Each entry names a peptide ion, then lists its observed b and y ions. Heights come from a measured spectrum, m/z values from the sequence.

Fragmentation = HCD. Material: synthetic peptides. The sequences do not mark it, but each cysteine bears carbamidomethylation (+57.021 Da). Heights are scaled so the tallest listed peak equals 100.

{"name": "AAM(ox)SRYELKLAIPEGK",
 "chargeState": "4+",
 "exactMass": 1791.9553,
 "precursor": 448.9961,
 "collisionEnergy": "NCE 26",
 "ms2": [[143.081,23.0,"b2"],[147.113,4.0,"y1"],[204.134,35.0,"y2"],[215.618,35.0,"y4 2+"],[267.129,2.0,"b5 2+"],[272.160,2.0,"y5 2+"],[290.117,2.0,"b3"],[333.177,6.0,"y3"],[364.221,3.0,"y7 2+"],[393.878,3.0,"b10 3+"],[413.182,2.0,"b7 2+"],[417.557,5.0,"b11 3+"],[428.269,4.0,"y8 2+"],[430.230,100.0,"y4"],[455.252,2.0,"b12 3+"],[484.811,10.0,"y9 2+"],[501.956,21.0,"y13 3+"],[533.250,1.0,"b5"],[533.771,4.0,"b9 2+"],[543.314,12.0,"y5"],[549.332,2.0,"y10 2+"],[550.968,95.0,"y14 3+"],[574.647,100.0,"y15 3+"],[590.313,13.0,"b10 2+"],[614.351,22.0,"y6"],[625.832,31.0,"b11 2+"],[630.864,2.0,"y11 2+"],[682.374,6.0,"b12 2+"],[727.435,17.0,"y7"],[825.356,4.0,"b7"],[855.530,1.0,"y8"],[938.440,10.0,"b8"]]}

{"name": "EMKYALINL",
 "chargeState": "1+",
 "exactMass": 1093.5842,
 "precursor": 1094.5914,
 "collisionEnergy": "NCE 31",
 "ms2": [[246.145,11.0,"y2"],[389.185,23.0,"b3"],[552.249,69.0,"b4"],[623.286,100.0,"b5"],[736.370,85.0,"b6"],[849.454,48.0,"b7"]]}

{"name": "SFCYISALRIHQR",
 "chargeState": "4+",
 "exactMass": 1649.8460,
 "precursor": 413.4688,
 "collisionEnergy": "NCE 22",
 "ms2": [[175.119,1.0,"y1"],[235.108,7.0,"b2"],[327.530,7.0,"y8 3+"],[365.224,2.0,"y9 3+"],[395.138,8.0,"b3"],[411.756,8.0,"y6 2+"],[419.579,2.0,"y10 3+"],[447.275,15.0,"y7 2+"],[472.922,42.0,"y11 3+"],[490.791,100.0,"y8 2+"],[521.945,3.0,"y12 3+"],[547.333,36.0,"y9 2+"],[558.202,5.0,"b4"],[628.865,10.0,"y10 2+"],[708.880,1.0,"y11 2+"]]}

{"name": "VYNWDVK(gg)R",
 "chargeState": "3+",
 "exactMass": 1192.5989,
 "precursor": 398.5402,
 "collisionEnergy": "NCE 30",
 "ms2": [[175.119,36.0,"y1"],[258.666,2.0,"y3 2+"],[263.139,21.0,"b2"],[377.182,11.0,"b3"],[409.219,11.0,"y5 2+"],[417.257,48.0,"y2"],[466.241,2.0,"y6 2+"],[510.251,1.0,"b7 2+"],[516.325,59.0,"y3"],[547.773,1.0,"y7 2+"],[631.352,100.0,"y4"],[678.288,2.0,"b5"],[817.432,60.0,"y5"],[931.474,14.0,"y6"]]}

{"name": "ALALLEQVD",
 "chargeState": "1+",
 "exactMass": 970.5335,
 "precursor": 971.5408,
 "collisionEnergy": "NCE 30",
 "ms2": [[134.045,6.0,"y1"],[185.128,26.0,"b2"],[233.113,7.0,"y2"],[256.166,95.0,"b3"],[361.172,9.0,"y3"],[369.250,100.0,"b4"],[482.334,33.0,"b5"],[490.214,5.0,"y4"],[611.376,22.0,"b6"],[716.383,4.0,"y6"],[739.435,18.0,"b7"],[838.503,7.0,"b8"]]}